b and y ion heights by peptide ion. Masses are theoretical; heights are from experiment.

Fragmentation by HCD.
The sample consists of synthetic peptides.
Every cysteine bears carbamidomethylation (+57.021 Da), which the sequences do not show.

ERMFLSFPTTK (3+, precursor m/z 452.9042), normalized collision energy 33
{147.113, 33} = y(1)+;
{223.634, 19} = y(4)++;
{248.160, 34} = y(2)+;
{286.151, 13} = b(2)+;
{297.168, 3} = y(5)++;
{349.208, 22} = y(3)+;
{417.191, 20} = b(3)+;
{446.261, 100} = y(4)+;
{564.260, 69} = b(4)+;
{593.329, 15} = y(5)+;
{677.344, 21} = b(5)+;
{680.361, 29} = y(6)+;
{764.376, 27} = b(6)+

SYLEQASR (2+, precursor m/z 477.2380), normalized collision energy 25
{175.119, 2} = y(1)+;
{251.103, 48} = b(2)+;
{262.151, 5} = y(2)+;
{333.188, 14} = y(3)+;
{352.190, 15} = y(6)++;
{364.187, 11} = b(3)+;
{433.722, 5} = y(7)++;
{461.247, 29} = y(4)+;
{493.229, 3} = b(4)+;
{590.289, 63} = y(5)+;
{703.373, 100} = y(6)+

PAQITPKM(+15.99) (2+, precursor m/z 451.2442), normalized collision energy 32
{166.053, 35} = y(1)+;
{169.097, 33} = b(2)+;
{294.148, 20} = y(2)+;
{297.156, 50} = b(3)+;
{391.201, 100} = y(3)+;
{410.240, 10} = b(4)+;
{492.249, 32} = y(4)+;
{511.287, 7} = b(5)+;
{605.333, 11} = y(5)+;
{608.340, 4} = b(6)+;
{733.391, 7} = y(6)+;
{804.428, 17} = y(7)+

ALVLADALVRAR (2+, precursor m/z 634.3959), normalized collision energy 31
{175.119, 13} = y(1)+;
{185.128, 33} = b(2)+;
{246.156, 5} = y(2)+;
{284.197, 40} = b(3)+;
{343.227, 100} = y(6)++;
{397.281, 8} = b(4)+;
{400.741, 3} = y(7)++;
{402.257, 3} = y(3)+;
{436.259, 5} = y(8)++;
{468.318, 4} = b(5)+;
{492.801, 16} = y(9)++;
{501.326, 4} = y(4)+;
{542.335, 24} = y(10)++;
{598.877, 4} = y(11)++;
{614.410, 4} = y(5)+;
{685.447, 22} = y(6)+;
{800.474, 12} = y(7)+;
{871.511, 17} = y(8)+;
{984.595, 9} = y(9)+;
{1093.673, 5} = b(11)+

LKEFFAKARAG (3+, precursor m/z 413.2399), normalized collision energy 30
{147.076, 1} = y(2)+;
{242.186, 6} = b(2)+;
{251.658, 7} = y(5)++;
{287.177, 8} = y(6)++;
{303.178, 8} = y(3)+;
{360.711, 30} = y(7)++;
{371.229, 3} = b(3)+;
{374.215, 53} = y(4)+;
{434.245, 31} = y(8)++;
{498.767, 66} = y(9)++;
{502.310, 49} = y(5)+;
{518.297, 3} = b(4)+;
{562.814, 100} = y(10)++;
{573.347, 57} = y(6)+;
{665.366, 2} = b(5)+;
{720.415, 37} = y(7)+;
{867.484, 28} = y(8)+;
{996.526, 13} = y(9)+

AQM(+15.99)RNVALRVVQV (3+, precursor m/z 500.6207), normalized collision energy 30
{118.086, 28} = y(1)+;
{200.103, 13} = b(2)+;
{246.145, 5} = y(2)+;
{309.145, 8} = b(5)++;
{358.679, 19} = b(6)++;
{394.198, 5} = b(7)++;
{503.239, 2} = b(4)+;
{528.790, 12} = b(9)++;
{577.362, 1} = y(10)++;
{578.324, 26} = b(10)++;
{600.383, 4} = y(5)+;
{617.282, 15} = b(5)+;
{627.859, 100} = b(11)++;
{650.880, 21} = y(11)++;
{691.888, 80} = b(12)++;
{713.467, 23} = y(6)+;
{714.909, 3} = y(12)++;
{716.351, 7} = b(6)+;
{784.504, 21} = y(7)+;
{787.388, 5} = b(7)+